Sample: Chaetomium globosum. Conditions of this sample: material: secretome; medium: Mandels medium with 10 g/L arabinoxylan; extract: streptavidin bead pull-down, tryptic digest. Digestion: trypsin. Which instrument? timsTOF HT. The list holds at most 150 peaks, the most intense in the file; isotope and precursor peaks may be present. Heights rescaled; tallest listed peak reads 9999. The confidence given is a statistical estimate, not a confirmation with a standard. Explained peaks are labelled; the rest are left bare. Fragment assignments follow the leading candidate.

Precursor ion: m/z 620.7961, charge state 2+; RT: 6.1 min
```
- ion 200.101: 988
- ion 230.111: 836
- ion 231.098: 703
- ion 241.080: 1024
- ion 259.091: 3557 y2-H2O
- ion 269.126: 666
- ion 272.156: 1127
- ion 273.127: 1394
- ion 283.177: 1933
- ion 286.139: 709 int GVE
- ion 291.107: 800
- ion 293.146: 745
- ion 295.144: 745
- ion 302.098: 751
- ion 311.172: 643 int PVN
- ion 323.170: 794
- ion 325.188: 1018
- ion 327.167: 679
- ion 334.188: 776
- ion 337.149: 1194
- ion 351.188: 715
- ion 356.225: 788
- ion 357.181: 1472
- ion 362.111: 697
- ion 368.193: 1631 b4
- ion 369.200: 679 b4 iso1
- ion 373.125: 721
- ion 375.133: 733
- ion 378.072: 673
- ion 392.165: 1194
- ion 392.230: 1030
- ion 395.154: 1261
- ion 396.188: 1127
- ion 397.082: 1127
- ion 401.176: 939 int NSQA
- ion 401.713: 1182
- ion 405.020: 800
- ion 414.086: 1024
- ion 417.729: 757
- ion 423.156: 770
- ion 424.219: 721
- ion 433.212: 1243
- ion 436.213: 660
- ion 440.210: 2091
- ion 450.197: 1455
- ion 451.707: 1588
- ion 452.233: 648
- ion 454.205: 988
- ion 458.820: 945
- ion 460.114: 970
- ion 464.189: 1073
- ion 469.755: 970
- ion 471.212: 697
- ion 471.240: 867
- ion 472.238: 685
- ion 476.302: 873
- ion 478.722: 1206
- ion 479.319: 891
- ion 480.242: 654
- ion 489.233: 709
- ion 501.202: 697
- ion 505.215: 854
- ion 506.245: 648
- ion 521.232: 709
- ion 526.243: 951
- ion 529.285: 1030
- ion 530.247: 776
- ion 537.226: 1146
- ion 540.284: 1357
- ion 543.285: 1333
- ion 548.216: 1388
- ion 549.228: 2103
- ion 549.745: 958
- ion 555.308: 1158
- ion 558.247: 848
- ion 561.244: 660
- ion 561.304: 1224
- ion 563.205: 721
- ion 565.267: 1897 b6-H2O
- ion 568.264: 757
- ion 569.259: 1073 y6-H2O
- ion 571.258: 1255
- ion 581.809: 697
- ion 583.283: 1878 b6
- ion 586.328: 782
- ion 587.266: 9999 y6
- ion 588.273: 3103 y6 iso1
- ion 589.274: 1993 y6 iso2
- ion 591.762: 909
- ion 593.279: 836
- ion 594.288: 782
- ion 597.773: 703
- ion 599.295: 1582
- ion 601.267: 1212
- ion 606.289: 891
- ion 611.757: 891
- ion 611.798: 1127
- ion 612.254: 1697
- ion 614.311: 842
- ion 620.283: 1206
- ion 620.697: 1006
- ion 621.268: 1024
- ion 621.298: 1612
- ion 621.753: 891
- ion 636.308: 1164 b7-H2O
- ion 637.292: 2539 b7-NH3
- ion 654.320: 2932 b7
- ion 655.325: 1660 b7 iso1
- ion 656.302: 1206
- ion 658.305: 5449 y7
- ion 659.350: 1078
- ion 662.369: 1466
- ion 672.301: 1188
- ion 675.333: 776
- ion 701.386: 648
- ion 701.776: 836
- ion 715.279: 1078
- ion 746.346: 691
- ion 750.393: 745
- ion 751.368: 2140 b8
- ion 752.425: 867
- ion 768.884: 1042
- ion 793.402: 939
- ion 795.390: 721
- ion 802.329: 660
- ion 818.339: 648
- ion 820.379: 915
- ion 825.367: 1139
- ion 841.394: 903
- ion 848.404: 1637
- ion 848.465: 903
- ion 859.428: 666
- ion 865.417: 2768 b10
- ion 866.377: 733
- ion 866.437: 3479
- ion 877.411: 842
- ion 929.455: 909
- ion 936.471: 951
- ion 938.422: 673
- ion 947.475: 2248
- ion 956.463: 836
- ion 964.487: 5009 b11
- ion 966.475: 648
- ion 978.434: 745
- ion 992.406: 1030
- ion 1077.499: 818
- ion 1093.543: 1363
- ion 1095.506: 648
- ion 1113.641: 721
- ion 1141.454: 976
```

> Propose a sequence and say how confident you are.
GPVNSQAPGGVEE, probability 99%

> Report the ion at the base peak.
m/z 587.266 corresponds to y6, i.e. the last 6 residues (PGGVEE), charge 1+.